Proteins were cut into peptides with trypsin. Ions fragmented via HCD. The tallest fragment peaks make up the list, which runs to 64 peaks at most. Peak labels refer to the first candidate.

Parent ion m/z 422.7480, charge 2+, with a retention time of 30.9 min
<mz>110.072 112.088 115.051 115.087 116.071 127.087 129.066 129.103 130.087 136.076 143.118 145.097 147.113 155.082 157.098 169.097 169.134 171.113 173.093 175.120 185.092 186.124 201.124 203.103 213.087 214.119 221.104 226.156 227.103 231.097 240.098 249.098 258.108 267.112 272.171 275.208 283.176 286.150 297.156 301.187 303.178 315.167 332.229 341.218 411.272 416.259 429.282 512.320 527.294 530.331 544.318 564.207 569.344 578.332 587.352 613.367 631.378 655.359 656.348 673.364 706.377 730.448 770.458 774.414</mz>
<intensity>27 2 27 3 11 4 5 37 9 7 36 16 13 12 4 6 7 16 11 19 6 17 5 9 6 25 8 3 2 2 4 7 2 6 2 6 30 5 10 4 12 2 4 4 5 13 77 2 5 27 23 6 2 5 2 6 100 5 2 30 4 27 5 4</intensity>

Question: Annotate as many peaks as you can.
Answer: 631.378 [y6], 429.282 [y4], 129.103 [y1-18], 283.176 [internal PGK], 115.051 [b1], 730.448 [y7], 530.331 [y5], 214.119 [b2], 186.124 [a2], 147.113 [y1], 155.082 [internal PG], 297.156 [b3-18], 130.087 [y1-17], 203.103 [internal TT], 185.092 [internal TT-18], 275.208 [y2], 613.367 [y6-18], 411.272 [y4-18], 201.124 [internal VT], 332.229 [y3], 127.087 [internal PG-28], 512.320 [y5-18], 315.167 [b3]

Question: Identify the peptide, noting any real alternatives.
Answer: [Carbamyl]-AVTTPGKK
Estimated probability: 99%

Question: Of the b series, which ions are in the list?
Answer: b1, b2 and b3.